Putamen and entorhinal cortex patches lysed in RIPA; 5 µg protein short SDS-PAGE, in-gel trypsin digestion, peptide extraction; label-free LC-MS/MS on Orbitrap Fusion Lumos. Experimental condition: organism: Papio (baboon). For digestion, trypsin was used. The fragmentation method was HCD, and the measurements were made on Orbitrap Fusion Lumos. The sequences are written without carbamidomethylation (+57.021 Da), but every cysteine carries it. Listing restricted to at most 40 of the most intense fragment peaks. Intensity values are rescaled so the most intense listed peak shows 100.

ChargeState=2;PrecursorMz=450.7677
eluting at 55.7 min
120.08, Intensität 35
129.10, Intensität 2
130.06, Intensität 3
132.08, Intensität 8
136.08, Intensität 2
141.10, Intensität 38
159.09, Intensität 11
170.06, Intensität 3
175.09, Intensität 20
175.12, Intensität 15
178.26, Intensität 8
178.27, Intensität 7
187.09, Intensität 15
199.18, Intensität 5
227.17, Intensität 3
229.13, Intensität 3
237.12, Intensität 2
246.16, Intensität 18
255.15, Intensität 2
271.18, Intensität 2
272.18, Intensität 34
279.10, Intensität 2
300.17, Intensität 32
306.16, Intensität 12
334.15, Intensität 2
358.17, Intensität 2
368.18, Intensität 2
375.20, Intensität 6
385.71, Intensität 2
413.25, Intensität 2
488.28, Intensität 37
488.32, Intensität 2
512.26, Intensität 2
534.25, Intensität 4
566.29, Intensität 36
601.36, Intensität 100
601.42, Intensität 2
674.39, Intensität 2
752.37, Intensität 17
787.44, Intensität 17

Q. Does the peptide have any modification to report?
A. No, there is none to report.

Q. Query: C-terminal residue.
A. Arginine, R.

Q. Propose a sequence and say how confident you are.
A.
#1 LWIIEAR (firm)

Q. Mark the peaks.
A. 159.09 = Imm-W | 175.12 = y1 | 199.18 = II-CO internal | 227.17 = II internal | 229.13 = y2-NH3 | 246.16 = y2 | 272.18 = a2 | 300.17 = b2 | 358.17 = y3-NH3 | 375.20 = y3 | 385.71 = y6-NH3++ | 413.25 = b3 | 488.28 = y4 | 601.36 = y5 | 787.44 = y6